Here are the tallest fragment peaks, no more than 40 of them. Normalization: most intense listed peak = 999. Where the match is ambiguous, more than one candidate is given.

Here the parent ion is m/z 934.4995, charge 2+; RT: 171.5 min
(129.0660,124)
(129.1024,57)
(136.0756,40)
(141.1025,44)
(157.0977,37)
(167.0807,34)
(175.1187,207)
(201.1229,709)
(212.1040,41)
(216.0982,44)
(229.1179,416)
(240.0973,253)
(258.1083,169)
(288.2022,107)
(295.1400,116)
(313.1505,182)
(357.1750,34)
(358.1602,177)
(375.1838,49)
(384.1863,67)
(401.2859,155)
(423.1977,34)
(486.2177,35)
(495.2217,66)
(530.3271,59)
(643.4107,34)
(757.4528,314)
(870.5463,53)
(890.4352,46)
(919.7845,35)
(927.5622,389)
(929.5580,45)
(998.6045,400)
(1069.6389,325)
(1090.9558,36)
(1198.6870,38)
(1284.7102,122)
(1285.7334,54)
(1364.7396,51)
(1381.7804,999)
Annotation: internal AG 129.0660, y1 175.1187, a2 201.1229, internal SQ 216.0982, b2 229.1179, internal EQ-H2O 240.0973, internal EQ 258.1083, y2 288.2022, internal QPS-H2O 295.1400, internal QPS 313.1505, internal NLE 357.1750, b3 358.1602, internal PSQA 384.1863, y3 401.2859, b4 486.2177, y4 530.3271, y5 643.4107, y6 757.4528, y7 870.5463, y8 927.5622, y9 998.6045, y10 1069.6389, y12 1284.7102, y13-NH3 1364.7396, y13 1381.7804
Best hit: DLEQPSQAAGINLEIIR at M+1, highly likely, 90%
Modifications: none
Theoretical neutral mass: 1865.9847 Da
Intensity explained: 89%
Measured neutral mass: 1866.984 Da (M+1 peak)
Stretches of unproven order: D1-L2, S6-Q7

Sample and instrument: The sample originates from Homo sapiens. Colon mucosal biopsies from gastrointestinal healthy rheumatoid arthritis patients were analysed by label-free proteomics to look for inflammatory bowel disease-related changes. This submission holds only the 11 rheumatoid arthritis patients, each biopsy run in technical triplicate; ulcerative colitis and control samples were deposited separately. The sample: material: colon mucosa biopsy; clinical group: rheumatoid arthritis, gastrointestinal healthy; method: label-free LC-MS/MS, Q Exactive Plus, positive DDA. Digestion of the proteins employed trypsin. How were the ions fragmented? By HCD.